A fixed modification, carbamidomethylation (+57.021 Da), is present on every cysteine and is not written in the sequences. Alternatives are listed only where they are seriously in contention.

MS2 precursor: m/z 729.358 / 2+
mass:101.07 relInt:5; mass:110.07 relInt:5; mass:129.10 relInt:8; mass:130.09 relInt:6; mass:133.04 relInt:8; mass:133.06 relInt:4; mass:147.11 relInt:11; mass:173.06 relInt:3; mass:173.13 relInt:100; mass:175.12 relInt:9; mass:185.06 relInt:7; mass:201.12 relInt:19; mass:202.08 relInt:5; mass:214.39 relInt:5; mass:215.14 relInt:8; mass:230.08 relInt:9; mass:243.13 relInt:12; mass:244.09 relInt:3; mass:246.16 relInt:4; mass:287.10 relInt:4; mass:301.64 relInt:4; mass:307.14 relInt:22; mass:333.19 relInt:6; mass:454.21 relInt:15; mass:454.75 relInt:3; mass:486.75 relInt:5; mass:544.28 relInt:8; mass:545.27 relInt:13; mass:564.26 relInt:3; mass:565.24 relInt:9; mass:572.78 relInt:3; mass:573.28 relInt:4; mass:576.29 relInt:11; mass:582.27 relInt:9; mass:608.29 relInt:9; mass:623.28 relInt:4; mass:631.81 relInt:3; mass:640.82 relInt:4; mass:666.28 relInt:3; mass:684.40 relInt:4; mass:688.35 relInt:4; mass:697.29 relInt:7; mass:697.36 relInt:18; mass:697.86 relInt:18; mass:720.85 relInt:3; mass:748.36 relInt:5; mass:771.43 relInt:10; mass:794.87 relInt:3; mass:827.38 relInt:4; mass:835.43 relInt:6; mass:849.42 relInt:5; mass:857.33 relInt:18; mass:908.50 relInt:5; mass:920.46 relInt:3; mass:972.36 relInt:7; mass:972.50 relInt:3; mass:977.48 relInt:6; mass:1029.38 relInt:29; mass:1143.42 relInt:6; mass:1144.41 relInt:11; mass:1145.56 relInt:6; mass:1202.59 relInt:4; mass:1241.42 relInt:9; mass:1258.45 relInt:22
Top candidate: LEAGDHSM(ox)ELLAR (prob. 90%)
PTMs: oxidation on M8; Formula: C60H100N18O22S; Theoretical neutral mass: 1456.6980 Da; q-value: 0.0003; Source protein: SPARC (sparc.S, Q7ZXF8); Species: Xenopus laevis; Order not fixed by the main ion series: L1-E2, G4-D5, S7-L11
Interpreted peaks:
mass:101.07 relInt:5 ion:none; mass:110.07 relInt:5 ion:H immonium; mass:129.10 relInt:8 ion:none; mass:130.09 relInt:6 ion:none; mass:133.04 relInt:8 ion:none; mass:133.06 relInt:4 ion:none; mass:147.11 relInt:11 ion:none; mass:173.06 relInt:3 ion:none; mass:173.13 relInt:100 ion:none; mass:175.12 relInt:9 ion:y1; mass:185.06 relInt:7 ion:none; mass:201.12 relInt:19 ion:none; mass:202.08 relInt:5 ion:none; mass:214.39 relInt:5 ion:none; mass:215.14 relInt:8 ion:a2; mass:230.08 relInt:9 ion:none; mass:243.13 relInt:12 ion:b2; mass:244.09 relInt:3 ion:none; mass:246.16 relInt:4 ion:y2; mass:287.10 relInt:4 ion:none; mass:301.64 relInt:4 ion:none; mass:307.14 relInt:22 ion:none; mass:333.19 relInt:6 ion:none; mass:454.21 relInt:15 ion:none; mass:454.75 relInt:3 ion:y8-CH4SO++; mass:486.75 relInt:5 ion:y8++; mass:544.28 relInt:8 ion:none; mass:545.27 relInt:13 ion:none; mass:564.26 relInt:3 ion:y10-NH3++; mass:565.24 relInt:9 ion:none; mass:572.78 relInt:3 ion:y10++; mass:573.28 relInt:4 ion:y10++ isotope; mass:576.29 relInt:11 ion:y11-CH4SO++; mass:582.27 relInt:9 ion:none; mass:608.29 relInt:9 ion:y11++; mass:623.28 relInt:4 ion:b6; mass:631.81 relInt:3 ion:none; mass:640.82 relInt:4 ion:none; mass:666.28 relInt:3 ion:none; mass:684.40 relInt:4 ion:y6-CH4SO; mass:688.35 relInt:4 ion:none; mass:697.29 relInt:7 ion:none; mass:697.36 relInt:18 ion:prec-CH4SO++; mass:697.86 relInt:18 ion:prec-CH4SO++ isotope; mass:720.85 relInt:3 ion:none; mass:748.36 relInt:5 ion:none; mass:771.43 relInt:10 ion:y7-CH4SO; mass:794.87 relInt:3 ion:none; mass:827.38 relInt:4 ion:none; mass:835.43 relInt:6 ion:y7; mass:849.42 relInt:5 ion:none; mass:857.33 relInt:18 ion:none; mass:908.50 relInt:5 ion:y8-CH4SO; mass:920.46 relInt:3 ion:none; mass:972.36 relInt:7 ion:none; mass:972.50 relInt:3 ion:y8; mass:977.48 relInt:6 ion:none; mass:1029.38 relInt:29 ion:none; mass:1143.42 relInt:6 ion:none; mass:1144.41 relInt:11 ion:none; mass:1145.56 relInt:6 ion:none; mass:1202.59 relInt:4 ion:none; mass:1241.42 relInt:9 ion:none; mass:1258.45 relInt:22 ion:none

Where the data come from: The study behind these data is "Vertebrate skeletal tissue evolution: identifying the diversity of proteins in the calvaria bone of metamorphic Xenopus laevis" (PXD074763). Organism(s): Xenopus laevis. Sample conditions: material: calvaria bone (frontoparietal); time: stage NF60 (metamorphic tadpole). Protease used: trypsin. MS instrument: Q Exactive HF-X | fragmentation: HCD.